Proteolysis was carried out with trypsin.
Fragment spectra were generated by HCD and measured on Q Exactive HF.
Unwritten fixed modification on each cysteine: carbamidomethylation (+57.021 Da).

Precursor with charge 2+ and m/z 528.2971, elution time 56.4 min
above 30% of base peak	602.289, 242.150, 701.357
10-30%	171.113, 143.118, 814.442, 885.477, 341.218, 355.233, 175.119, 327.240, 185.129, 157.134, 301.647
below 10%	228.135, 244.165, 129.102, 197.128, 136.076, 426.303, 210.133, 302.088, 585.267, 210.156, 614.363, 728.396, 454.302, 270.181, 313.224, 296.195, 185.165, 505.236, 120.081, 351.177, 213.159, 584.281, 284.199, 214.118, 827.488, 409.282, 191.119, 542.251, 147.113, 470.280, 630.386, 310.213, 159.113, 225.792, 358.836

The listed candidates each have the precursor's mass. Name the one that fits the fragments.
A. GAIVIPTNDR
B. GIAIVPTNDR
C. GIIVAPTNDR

The answer is B.

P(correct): 99%
Annotated peaks: y5 = 602.289 | b3 = 242.150 | y6 = 701.357 | b2 = 171.113 | a2 = 143.118 | y7 = 814.442 | y8 = 885.477 | b4 = 355.233 | y1 = 175.119 | a4 = 327.240 | int(IA) = 185.129 | int(IA-CO) = 157.134 | y5^2 = 301.647 | int(VP) = 197.128 | y5-NH3 = 585.267 | b5 = 454.302 | int(IV-CO) = 185.165 | y4 = 505.236 | int(IV) = 213.159 | y5-H2O = 584.281 | int(AIV) = 284.199 | int(IVP) = 310.213